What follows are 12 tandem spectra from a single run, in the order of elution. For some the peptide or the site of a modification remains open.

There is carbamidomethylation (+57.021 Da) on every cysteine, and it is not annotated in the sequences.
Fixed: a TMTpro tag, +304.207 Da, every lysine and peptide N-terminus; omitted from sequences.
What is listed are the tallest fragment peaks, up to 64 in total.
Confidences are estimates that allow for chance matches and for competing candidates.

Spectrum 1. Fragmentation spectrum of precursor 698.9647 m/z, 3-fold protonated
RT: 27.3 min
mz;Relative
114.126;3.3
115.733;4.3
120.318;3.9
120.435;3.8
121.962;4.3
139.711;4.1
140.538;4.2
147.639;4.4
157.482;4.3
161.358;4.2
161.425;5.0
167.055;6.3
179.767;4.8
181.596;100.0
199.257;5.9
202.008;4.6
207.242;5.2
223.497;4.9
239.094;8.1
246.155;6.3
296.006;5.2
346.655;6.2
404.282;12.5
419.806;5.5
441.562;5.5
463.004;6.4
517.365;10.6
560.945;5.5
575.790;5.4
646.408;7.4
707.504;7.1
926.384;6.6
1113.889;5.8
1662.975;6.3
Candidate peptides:
1) VIENTDGS[+79.9663]EEEM[+15.9949]DAR [tentative, 50%]
2) VIENT[+79.9663]DGSEEEM[+15.9949]DAR [tentative, 40%]
The doubt is over which residue is modified.
Species: Mus musculus | Measured neutral mass: 2093.872 Da
Assigned peaks (first sequence):
246.16	y2+
404.28	b1+
517.37	b2+
646.41	b3+

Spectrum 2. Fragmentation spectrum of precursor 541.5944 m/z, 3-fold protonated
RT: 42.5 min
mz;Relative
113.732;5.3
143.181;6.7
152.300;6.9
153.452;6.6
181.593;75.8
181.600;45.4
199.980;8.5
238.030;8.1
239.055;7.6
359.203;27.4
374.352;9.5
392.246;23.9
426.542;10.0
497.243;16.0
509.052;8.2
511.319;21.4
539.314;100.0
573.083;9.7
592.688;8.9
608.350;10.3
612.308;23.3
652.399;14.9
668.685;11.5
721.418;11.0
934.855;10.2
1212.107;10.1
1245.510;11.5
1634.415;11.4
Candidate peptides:
1) SFISSSPSS[+79.9663]PSR [tentative, 60%]
2) SFISSSPS[+79.9663]SPSR [speculative, 15%]
3) SFISSS[+79.9663]PSSPSR [speculative, 10%]
4) another sequence or form [speculative, 15%]
The doubt is over which residue is modified.
Species: Mus musculus | Measured neutral mass: 1621.761 Da
Assigned peaks (first sequence):
359.20	y3+
392.25	b1+
539.31	b2+
652.40	b3+
612.31	y6-H3PO4+
721.42	b4-H2O+
511.32	a2+

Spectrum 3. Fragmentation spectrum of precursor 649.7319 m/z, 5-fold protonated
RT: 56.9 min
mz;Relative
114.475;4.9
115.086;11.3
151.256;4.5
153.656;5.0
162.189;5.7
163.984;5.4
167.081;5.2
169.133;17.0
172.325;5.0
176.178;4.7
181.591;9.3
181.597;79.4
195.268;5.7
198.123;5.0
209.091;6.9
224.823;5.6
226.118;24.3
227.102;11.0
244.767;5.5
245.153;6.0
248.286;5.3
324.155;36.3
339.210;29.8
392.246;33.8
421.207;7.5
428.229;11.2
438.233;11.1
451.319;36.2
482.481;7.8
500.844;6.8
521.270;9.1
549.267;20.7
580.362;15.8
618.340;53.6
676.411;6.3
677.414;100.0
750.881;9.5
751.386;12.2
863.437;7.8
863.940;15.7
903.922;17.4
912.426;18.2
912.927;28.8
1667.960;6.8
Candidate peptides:
1) SPEPS[+79.9663]AVTSRDSPQPPEPQPVPEK [fair, 80%]
2) SPEPSAVTSRDS[+79.9663]PQPPEPQPVPEK [speculative, 5%]
3) another sequence or form [speculative, 15%]
The doubt is over which residue is modified.
Species: Mus musculus | Measured neutral mass: 3243.623 Da
Assigned peaks (first sequence):
451.32	y1+
580.36	y2+
677.41	y3+
339.21	y3++
392.25	b1+
618.34	b3+
912.43	b14++
750.88	b12-H3PO4++
863.44	b14-H3PO4++
903.92	b14-NH3++
198.12	PQ-CO internal
209.09	PE-H2O internal
226.12	PQ internal
227.10	PE internal
324.16	PEP internal
421.21	PPEP internal
549.27	PQPPE internal
751.39	b12-H3PO4++ iso1
863.94	b14-H3PO4++ iso1
912.93	b14++ iso1

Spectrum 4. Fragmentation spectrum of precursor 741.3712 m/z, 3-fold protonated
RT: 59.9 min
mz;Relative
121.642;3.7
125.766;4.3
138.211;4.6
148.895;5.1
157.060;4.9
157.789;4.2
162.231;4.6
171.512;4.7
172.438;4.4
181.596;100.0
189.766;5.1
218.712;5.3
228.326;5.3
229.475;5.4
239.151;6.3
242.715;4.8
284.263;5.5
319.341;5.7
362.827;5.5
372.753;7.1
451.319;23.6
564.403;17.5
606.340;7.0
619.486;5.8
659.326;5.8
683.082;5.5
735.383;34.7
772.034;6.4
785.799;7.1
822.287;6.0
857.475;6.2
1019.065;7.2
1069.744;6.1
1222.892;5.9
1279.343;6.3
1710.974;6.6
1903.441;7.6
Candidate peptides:
1) ATEEPS[+79.9663]GTGSDELIK [speculative, 35%]
2) ATEEPSGTGS[+79.9663]DELIK [speculative, 35%]
3) ATEEPSGT[+79.9663]GSDELIK [speculative, 15%]
The doubt is over which residue is modified.
Species: Mus musculus | Measured neutral mass: 2221.092 Da
Assigned peaks (first sequence):
451.32	y1+
564.40	y2+
606.34	b3+
735.38	b4+

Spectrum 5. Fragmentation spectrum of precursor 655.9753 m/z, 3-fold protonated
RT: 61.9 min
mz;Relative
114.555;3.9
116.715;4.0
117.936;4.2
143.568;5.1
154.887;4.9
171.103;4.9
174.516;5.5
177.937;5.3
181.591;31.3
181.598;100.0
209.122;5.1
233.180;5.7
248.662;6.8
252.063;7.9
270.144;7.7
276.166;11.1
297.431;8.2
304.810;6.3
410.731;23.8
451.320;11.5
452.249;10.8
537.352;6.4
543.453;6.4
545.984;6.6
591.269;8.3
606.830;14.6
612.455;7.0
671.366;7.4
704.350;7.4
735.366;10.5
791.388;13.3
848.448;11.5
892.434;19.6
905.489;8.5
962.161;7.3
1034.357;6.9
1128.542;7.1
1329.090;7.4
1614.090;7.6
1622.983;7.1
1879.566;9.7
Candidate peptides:
1) M[+15.9949]VDS[+79.9663]LQTSLDAETR [firm, 99%]
Calculated mass: 1964.9087 Da | Measured neutral mass: 1964.904 Da
Assigned peaks:
276.17	y2+
591.27	y5+
704.35	y6+
791.39	y7+
892.43	y8+
452.25	b1+
735.37	b4-H3PO4+
848.45	b5-H3PO4+

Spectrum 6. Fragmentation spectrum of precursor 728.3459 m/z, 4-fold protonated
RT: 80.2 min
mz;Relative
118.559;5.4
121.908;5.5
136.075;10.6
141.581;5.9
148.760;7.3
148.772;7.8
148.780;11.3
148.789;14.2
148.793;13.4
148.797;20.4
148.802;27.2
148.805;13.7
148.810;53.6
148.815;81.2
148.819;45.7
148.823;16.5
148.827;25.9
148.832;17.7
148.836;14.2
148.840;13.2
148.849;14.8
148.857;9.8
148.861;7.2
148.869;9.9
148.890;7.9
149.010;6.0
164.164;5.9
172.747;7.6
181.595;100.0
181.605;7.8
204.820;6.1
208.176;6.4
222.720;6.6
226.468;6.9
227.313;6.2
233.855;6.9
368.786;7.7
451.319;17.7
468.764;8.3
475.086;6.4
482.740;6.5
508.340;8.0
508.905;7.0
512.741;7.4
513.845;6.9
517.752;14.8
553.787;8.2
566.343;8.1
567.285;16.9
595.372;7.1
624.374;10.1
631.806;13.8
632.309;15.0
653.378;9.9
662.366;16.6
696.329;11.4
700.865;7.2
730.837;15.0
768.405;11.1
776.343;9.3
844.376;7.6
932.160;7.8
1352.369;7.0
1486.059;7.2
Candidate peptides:
1) VHT[+79.9663]PSGAVEECYVSELDSDK [fair, 80%]
2) VHTPS[+79.9663]GAVEECYVSELDSDK [speculative, 15%]
The doubt is over which residue is modified.
Species: Mus musculus | Measured neutral mass: 2909.354 Da
Assigned peaks (first sequence):
451.32	y1+
566.34	y2+
653.38	y3+
768.41	y4+
517.75	b7++
567.29	b8++
631.81	b9++
696.33	b10++
776.34	b11++
624.37	b3-H3PO4+
468.76	b7-H3PO4++
136.08	imm Y
632.31	b9++ iso1

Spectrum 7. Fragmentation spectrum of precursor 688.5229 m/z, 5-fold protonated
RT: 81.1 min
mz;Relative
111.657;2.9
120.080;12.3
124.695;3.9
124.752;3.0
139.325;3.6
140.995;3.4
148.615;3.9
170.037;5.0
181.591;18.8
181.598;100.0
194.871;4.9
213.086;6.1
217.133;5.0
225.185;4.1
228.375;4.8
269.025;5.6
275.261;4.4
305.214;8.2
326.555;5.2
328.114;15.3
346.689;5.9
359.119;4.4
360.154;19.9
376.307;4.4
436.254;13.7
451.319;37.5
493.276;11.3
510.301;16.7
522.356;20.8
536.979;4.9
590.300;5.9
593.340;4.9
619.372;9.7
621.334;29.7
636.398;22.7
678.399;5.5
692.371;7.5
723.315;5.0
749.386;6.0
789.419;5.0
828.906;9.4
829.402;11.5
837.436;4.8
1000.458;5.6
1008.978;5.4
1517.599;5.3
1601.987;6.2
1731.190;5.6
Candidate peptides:
1) MGQAGS[+79.9663]TISNSHAQPFDFPDDSQNAK [tentative, 45%]
2) MGQAGSTISNS[+79.9663]HAQPFDFPDDSQNAK [speculative, 15%]
3) MGQAGST[+79.9663]ISNSHAQPFDFPDDSQNAK [speculative, 15%]
4) MGQAGSTIS[+79.9663]NSHAQPFDFPDDSQNAK [speculative, 10%]
The doubt is over which residue is modified.
Species: Mus musculus | Measured neutral mass: 3437.578 Da
Assigned peaks (first sequence):
451.32	y1+
522.36	y2+
636.40	y3+
436.25	b1+
493.28	b2+
621.33	b3+
692.37	b4+
749.39	b5+
619.37	y3-NH3+
828.91	b14-H3PO4++
593.34	a3+
328.11	PDD internal
360.15	PFD internal
120.08	imm F
305.21	whole tag
829.40	b14-H3PO4++ iso1

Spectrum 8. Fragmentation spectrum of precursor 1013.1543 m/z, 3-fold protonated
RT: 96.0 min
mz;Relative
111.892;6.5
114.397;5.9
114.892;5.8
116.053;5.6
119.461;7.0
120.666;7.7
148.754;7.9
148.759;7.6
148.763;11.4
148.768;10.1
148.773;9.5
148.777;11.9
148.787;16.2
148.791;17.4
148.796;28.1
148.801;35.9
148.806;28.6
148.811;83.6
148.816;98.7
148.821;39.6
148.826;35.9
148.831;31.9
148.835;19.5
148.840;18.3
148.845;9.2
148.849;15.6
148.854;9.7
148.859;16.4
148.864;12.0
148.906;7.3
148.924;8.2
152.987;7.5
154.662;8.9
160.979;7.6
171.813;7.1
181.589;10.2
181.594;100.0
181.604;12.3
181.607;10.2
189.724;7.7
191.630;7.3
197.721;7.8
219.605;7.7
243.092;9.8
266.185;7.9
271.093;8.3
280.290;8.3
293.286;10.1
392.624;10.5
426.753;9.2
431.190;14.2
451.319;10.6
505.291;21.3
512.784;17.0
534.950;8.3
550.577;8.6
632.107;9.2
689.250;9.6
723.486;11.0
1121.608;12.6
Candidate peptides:
1) AEPTPS[+79.9663]PQFPFADM[+15.9949]PPPDTYK [speculative, 30%]
2) AEPT[+79.9663]PSPQFPFADM[+15.9949]PPPDTYK [speculative, 30%]
3) another sequence or form [tentative, 40%]
The doubt is over which residue is modified.
Measured neutral mass: 3036.441 Da
Assigned peaks (first sequence):
451.32	y1+
512.78	y6++
1121.61	y7+
505.29	b2+

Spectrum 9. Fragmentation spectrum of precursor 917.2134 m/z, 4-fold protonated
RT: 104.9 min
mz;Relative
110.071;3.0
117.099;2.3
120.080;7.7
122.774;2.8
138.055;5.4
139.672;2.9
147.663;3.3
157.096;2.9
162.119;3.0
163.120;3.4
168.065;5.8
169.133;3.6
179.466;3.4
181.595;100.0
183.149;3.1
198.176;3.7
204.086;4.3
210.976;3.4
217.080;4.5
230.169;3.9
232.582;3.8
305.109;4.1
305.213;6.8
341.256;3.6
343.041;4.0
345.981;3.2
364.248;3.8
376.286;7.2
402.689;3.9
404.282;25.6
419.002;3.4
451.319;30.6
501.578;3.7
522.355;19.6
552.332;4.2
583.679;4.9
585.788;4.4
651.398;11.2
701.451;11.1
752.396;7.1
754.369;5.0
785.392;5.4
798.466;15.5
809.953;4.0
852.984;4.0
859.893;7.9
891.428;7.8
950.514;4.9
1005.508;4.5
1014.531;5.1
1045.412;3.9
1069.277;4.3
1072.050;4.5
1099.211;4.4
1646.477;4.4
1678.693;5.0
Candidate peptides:
1) VPTVPPRPGSS[+79.9663]LSGS[+79.9663]IENLESEAVFEAK [speculative, 20%]
2) VPTVPPRPGSSLS[+79.9663]GS[+79.9663]IENLESEAVFEAK [speculative, 20%]
3) VPTVPPRPGS[+79.9663]SLSGS[+79.9663]IENLESEAVFEAK [speculative, 15%]
4) VPTVPPRPGSS[+79.9663]LS[+79.9663]GSIENLESEAVFEAK [speculative, 5%]
5) another sequence or form [tentative, 40%]
The doubt is over which residue is modified.
Measured neutral mass: 3664.824 Da
Assigned peaks (first sequence):
451.32	y1+
522.36	y2+
651.40	y3+
798.47	y4+
404.28	b1+
701.45	b4+
1014.53	b17-H3PO4++
376.29	a1+
120.08	imm F
305.21	whole tag

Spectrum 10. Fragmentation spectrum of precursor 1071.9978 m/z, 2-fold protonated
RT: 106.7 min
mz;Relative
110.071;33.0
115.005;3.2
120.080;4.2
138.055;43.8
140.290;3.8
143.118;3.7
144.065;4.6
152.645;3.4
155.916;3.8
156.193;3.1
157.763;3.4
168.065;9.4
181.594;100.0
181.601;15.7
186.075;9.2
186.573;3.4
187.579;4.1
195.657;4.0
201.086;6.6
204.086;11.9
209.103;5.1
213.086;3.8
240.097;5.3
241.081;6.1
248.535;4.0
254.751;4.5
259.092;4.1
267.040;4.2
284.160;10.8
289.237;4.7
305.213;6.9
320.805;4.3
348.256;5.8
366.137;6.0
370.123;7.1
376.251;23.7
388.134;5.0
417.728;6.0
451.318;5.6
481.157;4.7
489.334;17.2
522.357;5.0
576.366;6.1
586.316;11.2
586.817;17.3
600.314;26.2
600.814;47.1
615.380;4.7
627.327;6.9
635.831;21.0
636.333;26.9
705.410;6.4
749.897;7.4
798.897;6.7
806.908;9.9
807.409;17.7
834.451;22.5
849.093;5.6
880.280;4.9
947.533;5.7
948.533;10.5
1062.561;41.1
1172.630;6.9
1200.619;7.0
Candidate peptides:
1) AISEELDHALNDMTS[+79.9663]I [fair, 65%]
2) AISEELDHALNDMT[+79.9663]SI [speculative, 35%]
The doubt is over which residue is modified.
Species: Mus musculus | Measured neutral mass: 2141.981 Da
Assigned peaks (first sequence):
376.25	b1+
489.33	b2+
576.37	b3+
705.41	b4+
834.45	b5+
947.53	b6+
1062.56	b7+
600.31	b8++
635.83	b9++
806.91	b12++
348.26	a1+
110.07	imm H
305.21	whole tag
636.33	b9++ iso1
807.41	b12++ iso1

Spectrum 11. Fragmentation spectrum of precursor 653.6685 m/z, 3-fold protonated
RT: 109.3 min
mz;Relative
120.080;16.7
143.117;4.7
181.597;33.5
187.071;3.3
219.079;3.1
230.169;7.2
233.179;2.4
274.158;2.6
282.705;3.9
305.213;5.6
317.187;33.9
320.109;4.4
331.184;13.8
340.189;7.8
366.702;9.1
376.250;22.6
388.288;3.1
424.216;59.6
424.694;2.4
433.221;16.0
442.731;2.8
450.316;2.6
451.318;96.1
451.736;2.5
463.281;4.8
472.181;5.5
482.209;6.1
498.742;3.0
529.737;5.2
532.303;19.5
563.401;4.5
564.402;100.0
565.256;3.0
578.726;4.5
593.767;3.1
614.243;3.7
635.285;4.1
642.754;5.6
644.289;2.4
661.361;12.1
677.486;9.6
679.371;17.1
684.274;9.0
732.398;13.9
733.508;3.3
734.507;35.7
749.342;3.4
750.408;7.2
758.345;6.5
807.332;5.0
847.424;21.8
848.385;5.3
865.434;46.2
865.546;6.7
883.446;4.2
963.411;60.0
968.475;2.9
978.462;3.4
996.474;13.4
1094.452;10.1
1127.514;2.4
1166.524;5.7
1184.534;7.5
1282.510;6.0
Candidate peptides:
1) ASS[+79.9663]FADMMGILK [firm, 98%]
Calculated mass: 1957.9904 Da | Species: Mus musculus | Measured neutral mass: 1957.984 Da
Assigned peaks:
451.32	y1+
564.40	y2+
282.71	y2++
677.49	y3+
734.51	y4+
865.55	y5+
376.25	b1+
463.28	b2+
848.39	b5+
963.41	b6+
1094.45	b7+
1282.51	b9+
532.30	b3-H3PO4+
679.37	b4-H3PO4+
750.41	b5-H3PO4+
865.43	b6-H3PO4+
996.47	b7-H3PO4+
1127.51	b8-H3PO4+
1184.53	b9-H3PO4+
187.07	AD internal
320.11	MMG internal
120.08	imm F
305.21	whole tag

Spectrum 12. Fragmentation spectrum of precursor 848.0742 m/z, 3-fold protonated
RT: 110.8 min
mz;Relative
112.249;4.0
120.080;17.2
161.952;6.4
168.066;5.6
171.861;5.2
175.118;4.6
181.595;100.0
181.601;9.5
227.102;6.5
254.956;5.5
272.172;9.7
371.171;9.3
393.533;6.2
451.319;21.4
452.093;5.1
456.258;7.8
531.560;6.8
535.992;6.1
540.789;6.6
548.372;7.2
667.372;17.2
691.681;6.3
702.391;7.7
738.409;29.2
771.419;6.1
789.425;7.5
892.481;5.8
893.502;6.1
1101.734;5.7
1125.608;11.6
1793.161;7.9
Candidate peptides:
1) TFGGAPGFS[+79.9663]LGS[+79.9663]PLSSPVFPR [fair, 70%]
2) TFGGAPGFS[+79.9663]LGSPLS[+79.9663]SPVFPR [speculative, 10%]
3) another sequence or form [speculative, 20%]
The doubt is over which residue is modified.
Measured neutral mass: 2541.201 Da
Assigned peaks (first sequence):
175.12	y1+
272.17	y2+
702.39	y6+
789.43	y7+
667.37	b4+
738.41	b5+
892.48	b7+
771.42	y7-H2O+
1125.61	y11-H3PO4+
120.08	imm F

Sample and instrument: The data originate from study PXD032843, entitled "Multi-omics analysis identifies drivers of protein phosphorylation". Species sampled: Mus musculus. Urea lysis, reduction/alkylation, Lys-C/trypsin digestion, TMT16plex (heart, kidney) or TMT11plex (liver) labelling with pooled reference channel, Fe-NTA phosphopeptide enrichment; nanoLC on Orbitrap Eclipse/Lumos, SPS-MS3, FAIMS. The sample: strain: Collaborative Cross strains (mixed in multiplex); material: heart; treatment: fasted 6 hours; extract: Fe-NTA phosphopeptide enrichment; multiplexed samples: male and female mice of 58 Collaborative Cross strains plus pooled reference. Proteolytic enzyme: trypsin. Frag. method: HCD.